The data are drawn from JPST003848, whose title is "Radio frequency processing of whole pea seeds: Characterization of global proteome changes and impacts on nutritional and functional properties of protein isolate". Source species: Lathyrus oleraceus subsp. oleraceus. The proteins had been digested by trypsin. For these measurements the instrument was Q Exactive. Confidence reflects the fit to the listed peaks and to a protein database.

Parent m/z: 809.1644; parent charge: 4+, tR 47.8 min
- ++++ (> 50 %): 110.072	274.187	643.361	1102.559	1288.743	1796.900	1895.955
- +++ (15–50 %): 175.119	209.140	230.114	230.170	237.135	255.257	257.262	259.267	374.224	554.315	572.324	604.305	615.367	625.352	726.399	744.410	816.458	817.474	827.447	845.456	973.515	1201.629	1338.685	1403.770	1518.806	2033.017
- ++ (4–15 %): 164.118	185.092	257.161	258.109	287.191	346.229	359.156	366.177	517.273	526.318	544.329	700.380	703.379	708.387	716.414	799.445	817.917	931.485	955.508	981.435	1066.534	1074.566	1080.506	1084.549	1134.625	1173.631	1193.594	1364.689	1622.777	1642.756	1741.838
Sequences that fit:
#1 (tmt)-GSPTATTQEVHVYDDDK(tmt)DLVSGGEVR | almost certain, 99%
Calculated mass: 3232.6254 Da | Precursor mass error: +1.0 ppm | Matched intensity: 87% | Cleavages seen: 21 of 25 | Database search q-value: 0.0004 | Taxon: Pisum sativum | Measured neutral mass: 3232.628 Da
Matched peaks: 1796.900 [y14], 110.072 [Imm-H], 1102.559 [b9], 1895.955 [y15], 1288.743 [y10], 643.361 [b5], 274.187 [y2], 744.410 [b6], 827.447 [b7-H2O], 572.324 [b4], 1518.806 [y12], 2033.017 [y16], 209.140 [VH-CO internal], 1403.770 [y11], 237.135 [VH internal], 1201.629 [b10], 726.399 [b6-H2O], 816.458 [y8], 374.224 [b2], 175.119 [y1], 845.456 [b7], 230.170 [cleaved tag], 615.367 [a5], 554.315 [b4-H2O], 973.515 [b8], 625.352 [b5-H2O], 230.114 [TQ internal], 604.305 [y6], 1338.685 [b11], 1074.566 [a9], 955.508 [b8-H2O], 703.379 [y7], 716.414 [a6], 346.229 [a2], 1084.549 [b9-H2O], 258.109 [QE internal], 544.329 [a4], 1173.631 [a10], 257.161 [y2-NH3], 359.156 [TQE internal], 517.273 [y5], 287.191 [b1], 366.177 [EVH internal], 931.485 [y9], 185.092 [SP internal]